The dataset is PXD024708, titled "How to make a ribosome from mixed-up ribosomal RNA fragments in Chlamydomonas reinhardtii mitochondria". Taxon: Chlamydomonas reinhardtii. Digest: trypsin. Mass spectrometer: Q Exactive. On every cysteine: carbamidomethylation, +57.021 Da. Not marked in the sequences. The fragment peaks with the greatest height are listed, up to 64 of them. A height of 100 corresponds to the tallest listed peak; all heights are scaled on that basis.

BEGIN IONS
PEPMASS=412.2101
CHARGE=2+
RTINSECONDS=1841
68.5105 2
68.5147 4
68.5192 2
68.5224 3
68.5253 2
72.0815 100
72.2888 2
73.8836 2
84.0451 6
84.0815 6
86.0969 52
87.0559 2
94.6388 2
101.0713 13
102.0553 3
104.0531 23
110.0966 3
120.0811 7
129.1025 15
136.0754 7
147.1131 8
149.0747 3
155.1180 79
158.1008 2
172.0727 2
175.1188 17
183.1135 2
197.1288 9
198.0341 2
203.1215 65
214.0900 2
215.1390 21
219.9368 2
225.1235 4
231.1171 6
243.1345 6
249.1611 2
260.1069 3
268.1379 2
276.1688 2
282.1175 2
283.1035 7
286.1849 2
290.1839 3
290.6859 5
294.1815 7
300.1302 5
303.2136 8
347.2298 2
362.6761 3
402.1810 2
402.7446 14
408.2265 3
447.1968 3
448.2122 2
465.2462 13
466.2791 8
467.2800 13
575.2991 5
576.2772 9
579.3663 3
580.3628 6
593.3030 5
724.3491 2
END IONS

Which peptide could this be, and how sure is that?
VMQGNFK, probability 0.99

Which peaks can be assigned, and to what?
147.1131 -> y1; 294.1815 -> y2; 408.2265 -> y3; 465.2462 -> y4; 593.3030 -> y5; 724.3491 -> y6; 362.6761 -> y6++; 231.1171 -> b2; 129.1025 -> y1-H2O; 276.1688 -> y2-H2O; 576.2772 -> y5-NH3; 203.1215 -> a2; 172.0727 -> int. GN; 260.1069 -> int. MQ; 300.1302 -> int. QGN; 447.1968 -> int. QGNF; 72.0815 -> imm. V; 84.0451 -> imm. Q-NH3; 84.0815 -> imm. K-NH3; 87.0559 -> imm. N; 101.0713 -> imm. Q; 104.0531 -> imm. M; 120.0811 -> imm. F

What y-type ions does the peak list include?
y1, y2, y3, y4, y5 and y6.